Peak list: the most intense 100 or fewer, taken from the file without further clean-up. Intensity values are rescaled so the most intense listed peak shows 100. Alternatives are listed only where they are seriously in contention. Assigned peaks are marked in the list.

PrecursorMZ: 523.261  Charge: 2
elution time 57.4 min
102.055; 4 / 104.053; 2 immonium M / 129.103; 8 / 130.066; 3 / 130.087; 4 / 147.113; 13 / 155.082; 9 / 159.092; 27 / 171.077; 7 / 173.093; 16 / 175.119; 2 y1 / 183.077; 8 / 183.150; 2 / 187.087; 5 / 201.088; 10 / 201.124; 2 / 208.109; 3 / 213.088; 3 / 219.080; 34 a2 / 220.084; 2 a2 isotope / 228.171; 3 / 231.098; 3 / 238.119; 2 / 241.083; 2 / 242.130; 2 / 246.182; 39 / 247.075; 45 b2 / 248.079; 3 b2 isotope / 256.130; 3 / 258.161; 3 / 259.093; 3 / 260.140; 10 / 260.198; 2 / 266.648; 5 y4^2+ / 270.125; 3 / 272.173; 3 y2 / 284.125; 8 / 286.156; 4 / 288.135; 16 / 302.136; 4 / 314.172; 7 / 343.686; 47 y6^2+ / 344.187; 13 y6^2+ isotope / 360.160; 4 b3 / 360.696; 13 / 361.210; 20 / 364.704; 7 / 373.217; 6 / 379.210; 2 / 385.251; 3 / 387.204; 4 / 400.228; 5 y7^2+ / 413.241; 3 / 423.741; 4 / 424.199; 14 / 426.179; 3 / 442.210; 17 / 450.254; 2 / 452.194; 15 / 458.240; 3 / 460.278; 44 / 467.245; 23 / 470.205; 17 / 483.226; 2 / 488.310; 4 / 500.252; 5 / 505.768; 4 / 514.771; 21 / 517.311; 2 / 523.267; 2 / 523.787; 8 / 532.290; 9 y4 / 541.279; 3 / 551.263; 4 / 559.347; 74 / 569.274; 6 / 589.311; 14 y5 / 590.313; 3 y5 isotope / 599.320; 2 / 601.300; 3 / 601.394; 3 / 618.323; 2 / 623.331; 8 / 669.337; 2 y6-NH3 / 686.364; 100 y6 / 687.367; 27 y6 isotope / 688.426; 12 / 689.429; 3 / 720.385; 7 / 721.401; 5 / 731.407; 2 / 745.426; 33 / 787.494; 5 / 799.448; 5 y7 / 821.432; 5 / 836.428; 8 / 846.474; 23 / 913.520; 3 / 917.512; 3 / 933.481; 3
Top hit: DMLPGPYPR, confident
Mods: none | Cleavages seen: 6 of 8 | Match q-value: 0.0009 | Protein: NADH dehydrogenase [ubiquinone] 1 beta subcomplex subunit 8, mitochondrial (Ndufb8, A0A8C2LC04) | Location: 35-43 | Observed mass: 1044.507 Da
Likely interfering peptide: EATWVVDVK (2+, m/z 523.78): y1 147.113, b2 201.088, y2 246.182, b3 302.136, y3 361.210, y4 460.278, y5 559.347, y6 745.426, y7 846.474, y8 917.512

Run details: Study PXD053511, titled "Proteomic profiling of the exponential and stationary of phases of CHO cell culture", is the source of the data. Taxon: Cricetulus griseus. A non-antibody-producing CHO-K1GS cell line was grown in shake flasks to compare the proteome of exponential and stationary growth phases. Cells were harvested at 96 h (exponential, n = 4 flasks) and at 168 h (stationary, n = 4 flasks) after seeding. Conditions of this sample: strain: CHO-K1GS (non-antibody producing); material: cell pellet; medium: CD FortiCHO with 4 mM L-glutamine; treatment: cycloheximide before harvest; dose: 100 µg/ml for 5 min; time: 96 h (exponential phase). Proteins were digested with trypsin. These are HCD spectra acquired on Orbitrap Eclipse.